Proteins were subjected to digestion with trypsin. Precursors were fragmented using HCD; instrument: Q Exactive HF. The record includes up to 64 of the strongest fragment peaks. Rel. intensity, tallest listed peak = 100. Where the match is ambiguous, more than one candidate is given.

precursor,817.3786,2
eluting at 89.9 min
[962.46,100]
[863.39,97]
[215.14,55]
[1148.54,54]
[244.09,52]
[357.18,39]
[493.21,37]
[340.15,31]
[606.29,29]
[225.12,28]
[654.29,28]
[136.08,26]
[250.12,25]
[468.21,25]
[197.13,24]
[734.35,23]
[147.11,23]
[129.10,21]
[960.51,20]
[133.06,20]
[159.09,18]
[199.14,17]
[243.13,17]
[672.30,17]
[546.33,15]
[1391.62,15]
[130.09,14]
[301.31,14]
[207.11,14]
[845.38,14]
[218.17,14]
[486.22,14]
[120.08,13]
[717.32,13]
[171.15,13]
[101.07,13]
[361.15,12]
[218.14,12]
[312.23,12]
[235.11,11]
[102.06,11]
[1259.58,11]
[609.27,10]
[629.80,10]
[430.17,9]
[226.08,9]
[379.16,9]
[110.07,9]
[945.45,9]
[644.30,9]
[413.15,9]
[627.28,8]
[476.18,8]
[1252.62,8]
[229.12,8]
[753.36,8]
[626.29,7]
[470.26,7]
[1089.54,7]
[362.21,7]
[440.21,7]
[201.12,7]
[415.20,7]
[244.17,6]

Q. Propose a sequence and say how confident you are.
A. {"ELDQWVEQLNECK": 0.99}

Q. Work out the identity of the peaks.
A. 101.07 imm(Q) | 102.06 a1 | 129.10 y1-H2O | 130.09 y1-NH3 | 147.11 y1 | 159.09 imm(W) | 201.12 int LD-CO | 215.14 a2 | 225.12 b2-H2O | 229.12 int LD | 243.13 b2 | 244.09 int DQ | 250.12 y2 | 340.15 b3-H2O | 357.18 int LDQ | 361.15 y3-H2O | 379.16 y3 | 415.20 int WVE | 430.17 int DQW | 468.21 b4-H2O | 470.26 int VEQL | 476.18 y4-NH3 | 486.22 b4 | 493.21 y4 | 606.29 y5 | 629.80 y10-H2O(2+) | 644.30 a5 | 654.29 b5-H2O | 672.30 b5 | 717.32 y6-NH3 | 734.35 y6 | 753.36 b6-H2O | 845.38 y7-H2O | 863.39 y7 | 962.46 y8 | 1148.54 y9 | 1259.58 y10-NH3 | 1391.62 y11